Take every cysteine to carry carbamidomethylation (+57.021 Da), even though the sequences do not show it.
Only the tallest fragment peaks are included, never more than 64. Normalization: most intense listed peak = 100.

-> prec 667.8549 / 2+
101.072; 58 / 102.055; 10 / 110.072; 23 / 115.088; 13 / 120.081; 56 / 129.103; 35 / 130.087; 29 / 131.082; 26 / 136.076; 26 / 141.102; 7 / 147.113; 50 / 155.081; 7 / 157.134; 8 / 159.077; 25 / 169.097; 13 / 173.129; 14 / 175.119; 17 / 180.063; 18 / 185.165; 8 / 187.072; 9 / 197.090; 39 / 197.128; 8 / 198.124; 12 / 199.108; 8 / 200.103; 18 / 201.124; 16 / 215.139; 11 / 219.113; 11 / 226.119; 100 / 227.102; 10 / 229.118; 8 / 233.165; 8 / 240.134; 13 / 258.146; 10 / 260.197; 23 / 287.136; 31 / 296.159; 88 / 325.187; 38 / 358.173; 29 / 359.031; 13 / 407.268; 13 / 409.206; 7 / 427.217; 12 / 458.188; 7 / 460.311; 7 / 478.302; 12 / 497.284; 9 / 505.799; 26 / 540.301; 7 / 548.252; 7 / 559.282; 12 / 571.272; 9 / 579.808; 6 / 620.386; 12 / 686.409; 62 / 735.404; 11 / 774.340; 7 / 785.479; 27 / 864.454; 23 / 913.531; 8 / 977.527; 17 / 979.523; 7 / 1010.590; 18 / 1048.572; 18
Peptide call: SAQAIEDAAAFIK, 99%
Mods: none | Precursor mass error: +5.6 ppm | Share of listed intensity explained: 37% | Cleavages seen: 10 of 12 | Protein's organism: Caenorhabditis elegans | Neutral mass: 1333.695 Da | Cleavage: one end was not made by the enzyme | Residues whose order the peaks leave open: S1-A2
Annotated peaks: 147.113 -> y(1)+, 260.197 -> y(2)+, 407.268 -> y(3)+, 478.302 -> y(4)+, 620.386 -> y(6)+, 735.404 -> y(7)+, 864.454 -> y(8)+, 977.527 -> y(9)+, 1048.572 -> y(10)+, 159.077 -> b(2)+, 287.136 -> b(3)+, 358.173 -> b(4)+, 129.103 -> y(1)-H2O+, 130.087 -> y(1)-NH3+, 579.808 -> y(11)-H2O++, 131.082 -> a(2)+, 101.072 -> imm. Q, 102.055 -> imm. E, 120.081 -> imm. F

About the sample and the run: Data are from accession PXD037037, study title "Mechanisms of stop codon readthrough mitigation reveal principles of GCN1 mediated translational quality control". The study's record names Caenorhabditis elegans and Homo sapiens. Digested with trypsin. Fragmentation was carried out by HCD, with Q Exactive HF as the instrument.